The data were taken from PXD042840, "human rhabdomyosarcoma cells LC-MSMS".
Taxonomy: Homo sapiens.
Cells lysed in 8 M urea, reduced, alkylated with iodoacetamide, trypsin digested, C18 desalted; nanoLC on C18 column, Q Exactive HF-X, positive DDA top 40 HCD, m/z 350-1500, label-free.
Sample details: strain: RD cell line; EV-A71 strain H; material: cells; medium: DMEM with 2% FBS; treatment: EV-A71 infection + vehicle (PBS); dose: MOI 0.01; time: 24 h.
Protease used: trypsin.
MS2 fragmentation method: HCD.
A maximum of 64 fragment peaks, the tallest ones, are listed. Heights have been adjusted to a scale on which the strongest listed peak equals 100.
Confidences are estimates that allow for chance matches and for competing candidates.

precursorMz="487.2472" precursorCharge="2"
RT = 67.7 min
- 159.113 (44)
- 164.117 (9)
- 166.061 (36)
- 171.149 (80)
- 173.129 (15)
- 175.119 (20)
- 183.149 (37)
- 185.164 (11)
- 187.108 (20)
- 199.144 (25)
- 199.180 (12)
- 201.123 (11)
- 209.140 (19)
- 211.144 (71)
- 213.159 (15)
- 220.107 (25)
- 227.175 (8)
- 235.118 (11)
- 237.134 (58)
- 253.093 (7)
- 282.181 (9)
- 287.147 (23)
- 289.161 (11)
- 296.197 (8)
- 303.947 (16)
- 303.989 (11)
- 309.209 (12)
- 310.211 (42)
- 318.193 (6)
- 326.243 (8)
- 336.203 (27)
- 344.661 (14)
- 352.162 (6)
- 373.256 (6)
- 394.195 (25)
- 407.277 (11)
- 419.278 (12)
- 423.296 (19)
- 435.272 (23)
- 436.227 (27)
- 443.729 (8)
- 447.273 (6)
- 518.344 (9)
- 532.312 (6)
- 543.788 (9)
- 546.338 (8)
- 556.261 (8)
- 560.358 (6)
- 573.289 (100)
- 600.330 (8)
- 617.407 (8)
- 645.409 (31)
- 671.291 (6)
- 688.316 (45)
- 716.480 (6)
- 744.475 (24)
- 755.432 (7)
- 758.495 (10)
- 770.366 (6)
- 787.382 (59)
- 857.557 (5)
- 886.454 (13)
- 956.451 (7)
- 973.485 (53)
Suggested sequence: SVVDHFNR
Estimated probability: 99%
Lower-ranked matches: none
Theoretical neutral mass: 972.4777 Da
Precursor error: +2.2 ppm
Matched intensity: 37%
Protein: 26S proteasome non-ATPase regulatory subunit 7 (PSMD7, P51665)
Location: 18-25
Organism: Homo sapiens
Observed mass: 972.480 Da
Termini: one end was not made by the enzyme
Order taken from the database: none
Assignments: a2+ 159.11, y1+ 175.12, b2+ 187.11, y4++ 287.15, y2+ 289.16, y5++ 344.66, int(VDH) 352.16, y6++ 394.20, y3+ 436.23, y7++ 443.73, y4-NH3+ 556.26, y4+ 573.29, y5-NH3+ 671.29, y5+ 688.32, y6+ 787.38, y7+ 886.45, p+ 973.49